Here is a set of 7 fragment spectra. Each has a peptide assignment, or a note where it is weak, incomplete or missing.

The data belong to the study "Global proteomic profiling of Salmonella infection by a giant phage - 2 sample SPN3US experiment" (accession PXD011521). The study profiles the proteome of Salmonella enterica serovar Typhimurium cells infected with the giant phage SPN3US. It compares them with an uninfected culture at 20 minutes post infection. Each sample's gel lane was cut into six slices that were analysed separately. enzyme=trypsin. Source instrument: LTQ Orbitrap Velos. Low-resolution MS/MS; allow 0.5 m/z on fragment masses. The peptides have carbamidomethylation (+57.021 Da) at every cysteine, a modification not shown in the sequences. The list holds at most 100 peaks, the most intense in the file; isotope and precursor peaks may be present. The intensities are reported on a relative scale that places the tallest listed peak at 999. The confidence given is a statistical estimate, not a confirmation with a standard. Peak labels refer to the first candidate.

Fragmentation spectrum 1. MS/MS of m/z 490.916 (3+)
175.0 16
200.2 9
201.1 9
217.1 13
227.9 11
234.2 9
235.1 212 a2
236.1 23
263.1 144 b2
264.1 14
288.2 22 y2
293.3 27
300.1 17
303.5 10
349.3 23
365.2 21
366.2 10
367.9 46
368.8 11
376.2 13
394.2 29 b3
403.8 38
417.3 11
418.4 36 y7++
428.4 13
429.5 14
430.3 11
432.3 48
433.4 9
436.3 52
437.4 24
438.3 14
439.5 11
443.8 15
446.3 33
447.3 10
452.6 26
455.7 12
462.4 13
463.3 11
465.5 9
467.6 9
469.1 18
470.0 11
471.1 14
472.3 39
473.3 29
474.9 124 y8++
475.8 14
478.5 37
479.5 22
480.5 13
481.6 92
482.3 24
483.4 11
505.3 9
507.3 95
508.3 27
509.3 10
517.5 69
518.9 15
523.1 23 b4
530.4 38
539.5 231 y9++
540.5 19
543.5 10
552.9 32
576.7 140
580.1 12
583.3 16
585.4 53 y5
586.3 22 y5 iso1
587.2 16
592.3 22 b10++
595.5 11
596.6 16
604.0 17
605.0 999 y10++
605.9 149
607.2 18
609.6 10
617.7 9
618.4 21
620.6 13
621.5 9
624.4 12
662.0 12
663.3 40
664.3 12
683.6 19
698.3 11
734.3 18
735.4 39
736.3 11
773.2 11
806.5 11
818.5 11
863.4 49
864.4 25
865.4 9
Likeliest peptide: DFMELHLPAELR
Chance of being right: 50%
Not ruled out: DFMEIHLPAELR (50%)
The sequence fits with Ile and with Leu.

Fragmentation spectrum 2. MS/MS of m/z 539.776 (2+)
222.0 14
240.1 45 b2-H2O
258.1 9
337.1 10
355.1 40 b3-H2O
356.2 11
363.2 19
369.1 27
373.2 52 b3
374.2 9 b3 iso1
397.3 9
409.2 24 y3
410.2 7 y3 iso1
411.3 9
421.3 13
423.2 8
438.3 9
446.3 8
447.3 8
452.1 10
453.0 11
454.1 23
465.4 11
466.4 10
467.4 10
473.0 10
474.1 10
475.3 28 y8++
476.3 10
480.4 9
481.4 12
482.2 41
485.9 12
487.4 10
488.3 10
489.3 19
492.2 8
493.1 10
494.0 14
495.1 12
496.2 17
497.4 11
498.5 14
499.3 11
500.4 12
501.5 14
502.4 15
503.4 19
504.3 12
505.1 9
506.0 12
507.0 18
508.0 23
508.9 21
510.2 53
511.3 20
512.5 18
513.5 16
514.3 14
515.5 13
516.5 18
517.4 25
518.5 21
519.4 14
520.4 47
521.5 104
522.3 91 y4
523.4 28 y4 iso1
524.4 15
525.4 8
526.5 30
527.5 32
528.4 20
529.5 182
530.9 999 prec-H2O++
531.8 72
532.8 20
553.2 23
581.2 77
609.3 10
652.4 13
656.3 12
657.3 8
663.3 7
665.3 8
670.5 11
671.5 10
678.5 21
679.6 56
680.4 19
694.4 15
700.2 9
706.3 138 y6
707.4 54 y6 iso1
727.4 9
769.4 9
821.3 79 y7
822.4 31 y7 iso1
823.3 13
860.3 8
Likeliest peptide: EKDPSLSFR
Chance of being right: 95%

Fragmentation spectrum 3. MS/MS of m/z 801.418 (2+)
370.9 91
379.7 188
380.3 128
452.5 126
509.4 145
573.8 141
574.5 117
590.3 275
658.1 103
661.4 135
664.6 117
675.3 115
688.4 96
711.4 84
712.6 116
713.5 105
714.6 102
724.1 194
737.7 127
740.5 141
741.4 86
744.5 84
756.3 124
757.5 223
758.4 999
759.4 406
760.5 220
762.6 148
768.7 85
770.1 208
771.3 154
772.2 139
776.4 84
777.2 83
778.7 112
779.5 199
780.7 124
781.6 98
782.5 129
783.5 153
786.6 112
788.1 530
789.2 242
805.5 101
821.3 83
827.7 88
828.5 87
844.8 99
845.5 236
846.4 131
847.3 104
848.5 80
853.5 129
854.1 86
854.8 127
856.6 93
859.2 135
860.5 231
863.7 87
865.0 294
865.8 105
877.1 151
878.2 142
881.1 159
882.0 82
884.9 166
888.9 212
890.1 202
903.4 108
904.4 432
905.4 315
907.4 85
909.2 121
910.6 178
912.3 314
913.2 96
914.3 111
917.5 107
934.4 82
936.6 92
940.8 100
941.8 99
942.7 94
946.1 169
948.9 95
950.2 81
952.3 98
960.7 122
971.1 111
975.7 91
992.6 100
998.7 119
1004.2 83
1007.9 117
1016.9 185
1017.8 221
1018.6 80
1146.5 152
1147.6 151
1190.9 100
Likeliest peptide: unknown

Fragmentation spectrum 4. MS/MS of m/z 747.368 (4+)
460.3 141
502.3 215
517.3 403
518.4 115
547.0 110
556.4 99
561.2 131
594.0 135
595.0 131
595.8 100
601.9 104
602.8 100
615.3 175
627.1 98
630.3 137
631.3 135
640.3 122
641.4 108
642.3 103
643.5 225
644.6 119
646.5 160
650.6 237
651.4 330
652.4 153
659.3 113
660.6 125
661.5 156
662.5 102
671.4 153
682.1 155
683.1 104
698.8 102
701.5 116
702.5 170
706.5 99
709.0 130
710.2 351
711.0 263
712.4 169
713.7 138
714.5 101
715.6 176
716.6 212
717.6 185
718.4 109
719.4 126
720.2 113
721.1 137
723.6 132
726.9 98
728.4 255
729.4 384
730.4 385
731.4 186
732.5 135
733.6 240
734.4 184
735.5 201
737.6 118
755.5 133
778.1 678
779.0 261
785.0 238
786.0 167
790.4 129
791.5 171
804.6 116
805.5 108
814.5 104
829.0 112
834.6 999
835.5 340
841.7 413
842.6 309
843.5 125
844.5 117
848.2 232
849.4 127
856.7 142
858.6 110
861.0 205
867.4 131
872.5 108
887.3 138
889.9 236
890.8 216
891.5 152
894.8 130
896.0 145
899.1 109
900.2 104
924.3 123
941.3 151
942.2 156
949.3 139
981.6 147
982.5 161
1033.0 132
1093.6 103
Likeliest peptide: no peptide assigned

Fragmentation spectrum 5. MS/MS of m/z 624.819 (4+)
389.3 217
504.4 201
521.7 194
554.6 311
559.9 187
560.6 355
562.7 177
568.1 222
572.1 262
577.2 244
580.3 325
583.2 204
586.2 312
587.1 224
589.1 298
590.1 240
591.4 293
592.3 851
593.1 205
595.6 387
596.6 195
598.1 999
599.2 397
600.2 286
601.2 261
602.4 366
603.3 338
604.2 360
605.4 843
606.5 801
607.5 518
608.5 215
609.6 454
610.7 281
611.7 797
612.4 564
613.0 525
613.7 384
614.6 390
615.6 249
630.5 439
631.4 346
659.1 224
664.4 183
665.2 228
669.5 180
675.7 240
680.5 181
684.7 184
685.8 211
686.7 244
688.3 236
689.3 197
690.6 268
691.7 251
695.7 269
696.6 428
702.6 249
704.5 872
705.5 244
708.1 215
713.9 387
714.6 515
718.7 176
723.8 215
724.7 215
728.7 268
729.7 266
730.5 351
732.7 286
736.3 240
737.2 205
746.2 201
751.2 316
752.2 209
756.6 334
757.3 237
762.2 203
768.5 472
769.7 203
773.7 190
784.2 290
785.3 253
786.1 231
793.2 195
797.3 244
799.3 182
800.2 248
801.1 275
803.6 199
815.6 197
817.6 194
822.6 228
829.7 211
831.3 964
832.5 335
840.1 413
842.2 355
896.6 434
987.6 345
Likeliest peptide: no reliable match

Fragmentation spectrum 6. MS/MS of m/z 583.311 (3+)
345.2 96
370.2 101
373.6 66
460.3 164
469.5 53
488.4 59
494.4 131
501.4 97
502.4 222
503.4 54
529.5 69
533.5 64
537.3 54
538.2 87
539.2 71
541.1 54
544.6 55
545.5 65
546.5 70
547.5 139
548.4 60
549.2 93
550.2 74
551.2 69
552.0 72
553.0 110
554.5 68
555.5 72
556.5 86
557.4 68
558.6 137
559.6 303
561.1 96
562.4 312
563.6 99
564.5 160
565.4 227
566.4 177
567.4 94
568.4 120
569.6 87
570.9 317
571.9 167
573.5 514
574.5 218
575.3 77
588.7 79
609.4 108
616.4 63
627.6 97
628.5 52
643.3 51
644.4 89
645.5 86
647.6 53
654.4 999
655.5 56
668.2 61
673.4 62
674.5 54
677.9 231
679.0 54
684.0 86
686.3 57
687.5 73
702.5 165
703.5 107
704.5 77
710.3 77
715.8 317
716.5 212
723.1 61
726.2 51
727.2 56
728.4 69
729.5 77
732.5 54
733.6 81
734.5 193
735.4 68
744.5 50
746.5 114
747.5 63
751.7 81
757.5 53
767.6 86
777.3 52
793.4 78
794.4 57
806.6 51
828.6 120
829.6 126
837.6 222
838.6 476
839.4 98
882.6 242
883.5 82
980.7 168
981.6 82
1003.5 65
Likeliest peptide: no reliable match

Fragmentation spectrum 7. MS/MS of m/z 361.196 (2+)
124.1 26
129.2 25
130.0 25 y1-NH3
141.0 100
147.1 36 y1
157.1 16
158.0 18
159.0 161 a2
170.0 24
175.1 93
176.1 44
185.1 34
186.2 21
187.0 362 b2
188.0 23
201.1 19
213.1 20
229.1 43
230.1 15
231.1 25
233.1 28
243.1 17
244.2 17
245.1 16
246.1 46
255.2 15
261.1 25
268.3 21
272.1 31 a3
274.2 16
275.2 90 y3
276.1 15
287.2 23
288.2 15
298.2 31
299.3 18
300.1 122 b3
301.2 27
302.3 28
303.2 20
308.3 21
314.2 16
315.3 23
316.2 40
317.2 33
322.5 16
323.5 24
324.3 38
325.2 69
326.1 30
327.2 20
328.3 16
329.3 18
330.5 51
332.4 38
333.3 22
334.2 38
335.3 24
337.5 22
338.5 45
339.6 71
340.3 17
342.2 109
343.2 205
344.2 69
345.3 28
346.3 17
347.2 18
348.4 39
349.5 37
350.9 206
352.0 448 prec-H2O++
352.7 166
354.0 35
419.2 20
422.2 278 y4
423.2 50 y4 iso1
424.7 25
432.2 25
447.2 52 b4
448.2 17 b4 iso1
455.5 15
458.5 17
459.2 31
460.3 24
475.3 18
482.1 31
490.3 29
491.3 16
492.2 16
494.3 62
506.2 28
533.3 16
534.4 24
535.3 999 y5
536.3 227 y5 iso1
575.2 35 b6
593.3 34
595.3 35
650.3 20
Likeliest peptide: GELFGAK
Chance of being right: 55%